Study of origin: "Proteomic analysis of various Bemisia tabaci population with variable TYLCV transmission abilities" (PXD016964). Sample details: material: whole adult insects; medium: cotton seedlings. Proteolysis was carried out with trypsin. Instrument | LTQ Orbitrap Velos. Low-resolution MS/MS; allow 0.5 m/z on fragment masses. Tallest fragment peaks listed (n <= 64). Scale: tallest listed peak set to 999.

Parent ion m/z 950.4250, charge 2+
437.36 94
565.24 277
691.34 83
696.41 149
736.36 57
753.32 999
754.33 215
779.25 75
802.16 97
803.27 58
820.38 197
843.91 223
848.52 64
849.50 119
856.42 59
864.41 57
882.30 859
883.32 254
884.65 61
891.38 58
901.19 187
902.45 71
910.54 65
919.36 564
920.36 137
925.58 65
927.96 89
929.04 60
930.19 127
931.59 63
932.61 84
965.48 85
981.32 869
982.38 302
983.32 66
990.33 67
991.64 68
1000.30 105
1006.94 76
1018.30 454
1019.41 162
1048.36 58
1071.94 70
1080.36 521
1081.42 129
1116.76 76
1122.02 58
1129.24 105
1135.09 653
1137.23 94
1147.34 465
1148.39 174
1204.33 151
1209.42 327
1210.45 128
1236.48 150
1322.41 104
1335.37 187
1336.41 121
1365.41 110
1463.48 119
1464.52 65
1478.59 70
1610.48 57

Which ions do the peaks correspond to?
y4 565.24 | y5 +M 696.41 | y6 +G 753.32 | y7 +E 882.30 | y8 +V 981.32 | y9 +V 1080.36 | y10 +E 1209.42 | y11 +L 1322.41 | y14^2 +EDE 848.52 | b6 691.34 | b7 +E 820.38 | b8 +V 919.36 | b9 +V 1018.30 | b10 +E 1147.34 | b11 +G 1204.33 | b12 +M 1335.37 | b13 +Q 1463.48 | b14 +F 1610.48 | y6-NH3 736.36 | y7-H2O 864.41 | b7-H2O 802.16 | b8-H2O 901.19 | b9-H2O 1000.30 | b10-H2O 1129.24 | a8 891.38 | a9 990.33 | y6+i 754.33 | b7-H2O+i 803.27 | y7+i 883.32 | b8+i 920.36 | y8+i 982.38 | b9+i 1019.41 | y9+i 1081.42 | b10+i 1148.39 | y10+i 1210.45 | b12+i 1336.41 | b13+i 1464.52

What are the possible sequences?
1. GFEDELEVVEGMQFDR 99%

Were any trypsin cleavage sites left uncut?
No missed sites.

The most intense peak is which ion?
m/z 753.32 is assigned as y6, that is, the last 6 residues (GMQFDR), charge 1+.

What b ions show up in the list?
b6, b7, b8, b9, b10, b11, b12, b13 and b14.